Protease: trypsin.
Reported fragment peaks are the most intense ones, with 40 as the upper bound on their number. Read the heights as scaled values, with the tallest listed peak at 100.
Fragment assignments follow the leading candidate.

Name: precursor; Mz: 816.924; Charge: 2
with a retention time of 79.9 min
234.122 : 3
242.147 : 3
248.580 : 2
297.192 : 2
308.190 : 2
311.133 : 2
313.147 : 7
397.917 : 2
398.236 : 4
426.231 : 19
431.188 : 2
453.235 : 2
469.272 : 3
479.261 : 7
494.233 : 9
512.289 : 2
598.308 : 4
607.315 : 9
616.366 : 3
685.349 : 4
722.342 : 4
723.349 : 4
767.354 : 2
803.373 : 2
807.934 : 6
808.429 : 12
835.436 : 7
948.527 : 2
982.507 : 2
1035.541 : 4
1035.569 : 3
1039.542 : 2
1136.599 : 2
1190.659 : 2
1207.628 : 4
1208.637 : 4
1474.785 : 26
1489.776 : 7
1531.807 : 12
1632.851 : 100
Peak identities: 242.147: GIA internal, 313.147: b4+, 398.236: a5+, 426.231: b5+, 479.261: b6-H2O+, 494.233: y4+, 598.308: b7+, 607.315: y5+, 685.349: b8+, 722.342: y6+, 807.934: parent-H2O++, 808.429: parent-NH3++, 835.436: y7+, 948.527: y8+, 1035.541: y9+, 1136.599: y10+, 1207.628: y11+, 1208.637: y11+ isotope, 1474.785: y14+, 1531.807: y15+, 1632.851: parent+
Top candidate: TGPGIATSLIDLGDRF (confidence 99%)
Calculated mass: 1631.8519 Da
Matched intensity: 83%
Bond coverage: 11 of 15
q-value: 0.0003
Measured neutral mass: 1631.833 Da
Peptide ends: one end was not made by the enzyme